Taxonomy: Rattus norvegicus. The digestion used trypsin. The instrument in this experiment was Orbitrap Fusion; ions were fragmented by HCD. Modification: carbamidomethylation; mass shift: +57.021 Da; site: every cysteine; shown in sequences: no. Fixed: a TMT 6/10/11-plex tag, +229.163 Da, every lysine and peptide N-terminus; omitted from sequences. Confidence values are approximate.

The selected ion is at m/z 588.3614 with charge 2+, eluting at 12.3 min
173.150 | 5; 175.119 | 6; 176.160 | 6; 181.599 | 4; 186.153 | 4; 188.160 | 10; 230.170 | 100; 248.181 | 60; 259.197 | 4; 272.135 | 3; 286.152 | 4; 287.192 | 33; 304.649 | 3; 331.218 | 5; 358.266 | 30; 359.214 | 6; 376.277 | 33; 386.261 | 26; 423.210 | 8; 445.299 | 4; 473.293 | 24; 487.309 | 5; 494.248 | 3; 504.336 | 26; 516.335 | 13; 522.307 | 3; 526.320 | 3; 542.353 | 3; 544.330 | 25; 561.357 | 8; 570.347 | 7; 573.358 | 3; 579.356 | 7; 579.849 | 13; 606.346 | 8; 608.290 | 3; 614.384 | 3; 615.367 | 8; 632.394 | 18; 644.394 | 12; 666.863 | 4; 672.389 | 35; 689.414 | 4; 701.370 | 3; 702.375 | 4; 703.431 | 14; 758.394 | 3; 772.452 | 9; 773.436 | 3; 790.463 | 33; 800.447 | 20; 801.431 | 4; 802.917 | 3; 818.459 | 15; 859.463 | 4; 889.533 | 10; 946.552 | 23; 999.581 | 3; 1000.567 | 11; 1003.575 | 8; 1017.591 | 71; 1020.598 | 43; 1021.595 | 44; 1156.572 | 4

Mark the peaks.
y1 = 376.28 | y2 = 504.34 | y3 = 632.39 | y4 = 703.43 | y5 = 790.46 | y6 = 889.53 | b1 = 287.19 | b2 = 386.26 | b3 = 473.29 | b4 = 544.33 | b5 = 672.39 | b6 = 800.45 | y2-17 = 487.31 | y3-18 = 614.38 | y3-17 = 615.37 | y5-18 = 772.45 | y5-17 = 773.44 | b4-18 = 526.32 | a1 = 259.20 | a2 = 358.27 | a3 = 445.30 | a4 = 516.34 | a5 = 644.39 | parent-18^2+ = 579.36 | parent-17^2+ = 579.85 | cleaved tag = 230.17

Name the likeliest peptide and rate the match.
GVSAQQK
ID confidence: 0.99
Also possible: none

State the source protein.
Extracellular leucine-rich repeat and fibronectin type III domain containing 2 (Elfn2, D3ZH36), residues 813 to 819.